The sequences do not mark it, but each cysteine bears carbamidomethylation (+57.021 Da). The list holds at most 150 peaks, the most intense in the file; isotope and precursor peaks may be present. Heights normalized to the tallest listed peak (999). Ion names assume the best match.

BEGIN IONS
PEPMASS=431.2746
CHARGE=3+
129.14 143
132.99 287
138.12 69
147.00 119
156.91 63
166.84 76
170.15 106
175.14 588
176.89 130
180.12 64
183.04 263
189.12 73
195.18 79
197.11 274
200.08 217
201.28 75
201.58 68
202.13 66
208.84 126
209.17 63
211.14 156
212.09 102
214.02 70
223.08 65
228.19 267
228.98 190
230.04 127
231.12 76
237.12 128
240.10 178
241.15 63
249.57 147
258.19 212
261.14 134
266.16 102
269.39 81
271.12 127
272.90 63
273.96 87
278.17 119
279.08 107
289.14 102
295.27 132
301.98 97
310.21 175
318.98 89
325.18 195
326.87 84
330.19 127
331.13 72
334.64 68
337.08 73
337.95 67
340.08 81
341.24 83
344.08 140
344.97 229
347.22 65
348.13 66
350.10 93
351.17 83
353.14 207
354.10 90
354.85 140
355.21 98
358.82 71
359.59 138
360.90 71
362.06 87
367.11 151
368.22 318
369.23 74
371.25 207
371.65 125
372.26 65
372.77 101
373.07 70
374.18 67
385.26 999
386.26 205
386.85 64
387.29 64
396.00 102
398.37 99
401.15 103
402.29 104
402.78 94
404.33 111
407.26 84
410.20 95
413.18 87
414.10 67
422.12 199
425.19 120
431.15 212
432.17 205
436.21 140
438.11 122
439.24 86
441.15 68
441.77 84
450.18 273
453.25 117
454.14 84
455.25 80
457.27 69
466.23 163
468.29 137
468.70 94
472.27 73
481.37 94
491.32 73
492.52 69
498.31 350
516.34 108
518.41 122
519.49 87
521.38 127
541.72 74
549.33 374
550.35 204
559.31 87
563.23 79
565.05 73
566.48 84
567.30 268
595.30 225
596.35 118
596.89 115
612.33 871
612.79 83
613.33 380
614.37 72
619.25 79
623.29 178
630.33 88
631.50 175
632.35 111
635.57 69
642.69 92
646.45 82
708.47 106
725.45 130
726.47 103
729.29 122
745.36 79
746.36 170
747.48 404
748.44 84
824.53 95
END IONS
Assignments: 175.14 -> y1; 385.26 -> y3; 498.31 -> y4; 612.33 -> y5; 725.45 -> y6; 824.53 -> y7; 258.19 -> b2; 371.25 -> b3; 468.29 -> b4; 567.30 -> b5; 559.31 -> b10 2+; 368.22 -> y3-NH3; 240.10 -> b2-H2O; 549.33 -> b5-H2O; 369.23 -> y3-NH3 13C; 386.26 -> y3 13C
Possible sequences: {"EKIPVINLPLR": "near certain"}
Modifications: none | Monoisotopic mass: 1290.8024 Da | Mass error: -0.3 ppm | Protein match: Anti-sigma factor antagonist (Tery_1523, Q115L7) | Protein positions: 20-30 | Organism: Trichodesmium erythraeum | Observed mass: 1290.802 Da | Residues the ladder does not order: E1-K2, P9-L10

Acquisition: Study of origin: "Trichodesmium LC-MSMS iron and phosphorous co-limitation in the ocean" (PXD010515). This sample is of Trichodesmium erythraeum IMS101 origin. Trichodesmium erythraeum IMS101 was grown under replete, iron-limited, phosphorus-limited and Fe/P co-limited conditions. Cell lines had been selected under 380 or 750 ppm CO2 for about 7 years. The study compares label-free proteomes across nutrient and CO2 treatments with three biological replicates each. Proteins extracted, embedded in polyacrylamide tube gel, reduced, alkylated, trypsin digested, peptides extracted; label-free LC-MS/MS on Orbitrap Fusion. Sample details: strain: IMS101. The digest was prepared with trypsin. Source instrument: Orbitrap Fusion. The fragment scans are low resolution (about ±0.5 m/z).